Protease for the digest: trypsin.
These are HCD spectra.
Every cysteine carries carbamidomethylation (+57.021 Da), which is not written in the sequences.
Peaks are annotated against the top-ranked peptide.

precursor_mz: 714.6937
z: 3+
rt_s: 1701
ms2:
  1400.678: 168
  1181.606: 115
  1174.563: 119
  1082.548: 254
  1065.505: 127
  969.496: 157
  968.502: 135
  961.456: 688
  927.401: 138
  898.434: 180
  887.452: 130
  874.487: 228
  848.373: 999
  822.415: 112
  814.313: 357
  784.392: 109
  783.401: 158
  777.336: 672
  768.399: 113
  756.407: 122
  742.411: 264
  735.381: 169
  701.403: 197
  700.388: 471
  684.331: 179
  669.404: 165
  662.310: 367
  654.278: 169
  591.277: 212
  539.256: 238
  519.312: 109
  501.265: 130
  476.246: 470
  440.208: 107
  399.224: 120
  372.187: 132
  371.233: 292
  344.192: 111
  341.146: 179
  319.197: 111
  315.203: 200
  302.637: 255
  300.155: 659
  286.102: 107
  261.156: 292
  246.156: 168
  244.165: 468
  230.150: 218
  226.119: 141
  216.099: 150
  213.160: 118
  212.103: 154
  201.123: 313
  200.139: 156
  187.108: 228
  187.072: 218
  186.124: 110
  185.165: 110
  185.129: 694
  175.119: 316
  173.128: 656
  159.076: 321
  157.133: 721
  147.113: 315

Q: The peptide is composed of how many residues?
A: The peptide is 20 residues long.

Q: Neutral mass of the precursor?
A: 2141.059 Da. Working: subtract the proton mass 1.00728 from the m/z, then multiply by 3.

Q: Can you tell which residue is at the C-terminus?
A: K, lysine.

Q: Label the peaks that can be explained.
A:
147.113 y1
261.156 y2
476.246 y4
591.277 y5
662.310 y6
777.336 y7
848.373 y8
961.456 y9
1174.563 y11
1400.678 y13
185.129 b2
300.155 b3
399.224 b4
742.411 b7
968.502 b9
1082.548 b10
1181.606 b11
372.187 y3-NH3
157.133 a2
159.076 internal AD-CO
173.128 internal VT-CO
185.165 internal VL-CO
187.072 internal AD
201.123 internal VT
212.103 internal NP
213.160 internal VL
216.099 internal SQ
230.150 internal TK
341.146 internal NPE
344.192 internal TKN

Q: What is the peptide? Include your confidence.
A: {"LADVTKNPENVLADADSQNK": "99%"}

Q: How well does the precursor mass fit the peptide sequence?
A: Since the calculated m/z is 714.6940, the error works out to -0.4 ppm.

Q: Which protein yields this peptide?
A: Dynactin subunit (EmuJ_000871600, A0A068YCT6), residues 285 to 304.